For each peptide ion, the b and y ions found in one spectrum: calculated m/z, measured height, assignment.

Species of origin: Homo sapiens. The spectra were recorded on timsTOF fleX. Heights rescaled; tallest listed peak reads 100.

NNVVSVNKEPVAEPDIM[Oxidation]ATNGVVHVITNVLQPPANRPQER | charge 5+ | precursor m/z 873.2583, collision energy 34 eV
328.162 53 b3
427.230 32 b4
514.262 37 b5
532.783 45 y9^2
541.285 56 b10^2
590.820 47 b11^2
690.859 100 b13^2
727.373 21 b7
739.386 48 b14^2
796.899 49 b15^2
799.417 51 y6
810.434 47 y14^2
853.441 36 b16^2
855.468 32 b8
870.454 37 y7
926.959 44 b17^2
962.478 55 b18^2
984.511 34 b9
985.040 75 y17^2
1034.574 32 y18^2
1112.619 31 y20^2
1180.632 34 b11
1380.712 7 b13

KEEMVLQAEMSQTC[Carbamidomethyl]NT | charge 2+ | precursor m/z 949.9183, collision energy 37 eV
495.187 100 y4
617.296 75 b5
623.245 65 y5
730.380 32 b6
858.439 65 b7
1282.540 59 y11

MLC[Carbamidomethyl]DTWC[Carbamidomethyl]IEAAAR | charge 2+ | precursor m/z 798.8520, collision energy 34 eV
317.193 20 y3
388.230 14 y4
405.162 35 b3
517.273 20 y5
520.189 7 b4
621.237 61 b5
630.357 100 y6
790.388 49 y7
807.316 30 b6
967.347 23 b7
976.467 62 y8
1077.515 35 y9
1080.431 29 b8
1192.542 34 y10
1209.474 24 b9
1280.511 23 b10
1352.572 16 y11
1465.656 7 y12

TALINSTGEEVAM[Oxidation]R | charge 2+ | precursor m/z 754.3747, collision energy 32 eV
286.176 86 b3
393.191 88 y3
399.260 90 b4
621.302 92 y5
750.345 71 y6
758.404 100 b8
807.367 83 y7
908.414 19 y8
995.446 36 y9

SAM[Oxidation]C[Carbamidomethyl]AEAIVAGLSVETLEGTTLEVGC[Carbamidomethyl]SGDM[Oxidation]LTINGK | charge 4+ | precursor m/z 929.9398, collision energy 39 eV
318.177 38 y3
396.718 91 y7^2
431.261 43 y4
454.231 51 y8^2
466.142 36 b4
532.309 85 y5
537.180 34 b5
606.273 64 y11^2
634.784 57 y12^2
645.393 35 y6
666.222 10 b6
684.318 52 y13^2
737.259 100 b7
805.382 45 y15^2
850.343 68 b8
855.906 50 y16^2
906.429 48 y17^2
907.455 38 y8
934.940 60 y18^2
949.412 57 b9
964.477 18 y9
999.461 39 y19^2
1020.449 82 b10
1051.509 40 y10
1056.003 53 y20^2
1077.470 38 b11
1106.527 15 y21^2
1171.049 48 y22^2
1190.554 45 b12
1211.539 55 y11
1220.583 65 y23^2
1264.099 45 y24^2
1268.561 76 y12
1320.641 45 y25^2
1349.151 18 y26^2
1367.629 66 y13
1384.670 44 y27^2
1496.672 21 y14
1609.756 34 y15

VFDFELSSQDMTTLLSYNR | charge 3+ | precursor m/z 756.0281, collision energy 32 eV
247.144 13 b2
289.162 8 y2
326.674 12 y5^2
362.171 9 b3
433.740 20 y7^2
452.225 22 y3
484.264 8 y8^2
509.239 4 b4
539.257 95 y4
638.282 20 b5
652.341 100 y5
671.327 18 y11^2
714.843 10 y12^2
751.366 25 b6
758.359 15 y13^2
765.425 37 y6
814.901 8 y14^2
838.398 16 b7
866.473 28 y7
879.422 2 y15^2
925.430 9 b8
952.957 8 y16^2
967.521 24 y8
1010.470 12 y17^2
1053.489 10 b9
1098.561 4 y9
1168.516 17 b10
1213.588 6 y10
1299.556 8 b11
1400.604 5 b12
1501.651 9 b13
1515.711 5 y13